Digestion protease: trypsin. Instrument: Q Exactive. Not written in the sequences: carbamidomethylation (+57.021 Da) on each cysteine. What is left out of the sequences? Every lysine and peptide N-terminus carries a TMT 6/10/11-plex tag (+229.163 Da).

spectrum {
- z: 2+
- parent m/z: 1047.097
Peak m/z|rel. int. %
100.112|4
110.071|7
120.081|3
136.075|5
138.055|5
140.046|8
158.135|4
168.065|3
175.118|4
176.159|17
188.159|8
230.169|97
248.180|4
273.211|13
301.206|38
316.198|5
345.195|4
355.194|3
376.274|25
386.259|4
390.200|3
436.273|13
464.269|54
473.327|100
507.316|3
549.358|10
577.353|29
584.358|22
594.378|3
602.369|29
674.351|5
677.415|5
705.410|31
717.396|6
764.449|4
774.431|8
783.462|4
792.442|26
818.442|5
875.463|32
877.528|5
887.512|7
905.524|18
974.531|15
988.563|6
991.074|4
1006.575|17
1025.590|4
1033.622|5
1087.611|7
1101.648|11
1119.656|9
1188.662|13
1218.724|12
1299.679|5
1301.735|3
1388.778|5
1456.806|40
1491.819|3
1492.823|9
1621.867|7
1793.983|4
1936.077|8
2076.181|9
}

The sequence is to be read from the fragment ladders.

Precursor neutral mass is 2092.179 Da (m/z 1047.097, charge state 2+).

Start at 19.018 (water plus a proton) and follow the y series from the C-terminus:
y1 376.274: +357.256 = K(+229.16)
y2 473.327: +97.053 = P
y3 602.369: +129.042 = E
y4 717.396: +115.027 = D
y5 818.442: +101.046 = T
y6 875.463: +57.021 = G
y7 974.531: +99.068 = V
y8 1087.611: +113.080 = L/I
y9 1188.662: +101.051 = T
y10 1301.735: +113.073 = L/I
y11 1388.778: +87.043 = S
Intact peptide (MH+) less the final y ion: 704.41 = residues left unassigned

b series from the N-terminal end, starting value H+ (1.007):
b1 301.206: +300.199 = A with the terminal +229.16
b2 464.269: +163.063 = Y
b3 577.353: +113.084 = L/I
b4 705.410: +128.057 = Q
b5 792.442: +87.032 = S
b6 905.524: +113.082 = L/I
b7 1006.575: +101.051 = T
b8 1119.656: +113.081 = L/I
b9 1218.724: +99.068 = V
b(n) 1491.819: +273.095 = a gap (could be C(+57.02) + L/I, or S + W, in either order)
Difference between MH+ less water and the last b ion: 583.36 = residues left unassigned

Match = AYIQSITLVGTDEPK, mass (calc.) = 2092.182 Da. The mass differences alone cannot distinguish L from I.

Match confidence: 0.99
Interpreted peaks: y2 473.327 | whole tag 230.169 | b2 464.269 | b1 301.206 | y6 875.463 | b4 705.410 | b3 577.353 | y3 602.369 | b5 792.442 | y1 376.274 | y3-H2O 584.358 | b6 905.524 | b7 1006.575 | y7 974.531 | a2 436.273 | y9 1188.662 | a1 273.211 | b9 1218.724 | b8-H2O 1101.648 | a3 549.358 | b8 1119.656 | b5-H2O 774.431 | y8 1087.611 | b6-H2O 887.512 | y4 717.396 | b7-H2O 988.563 | y11 1388.778 | a6 877.528 | y5 818.442 | a4 677.415 | imm Y 136.075 | a5 764.449 | y10 1301.735 | b12 1491.819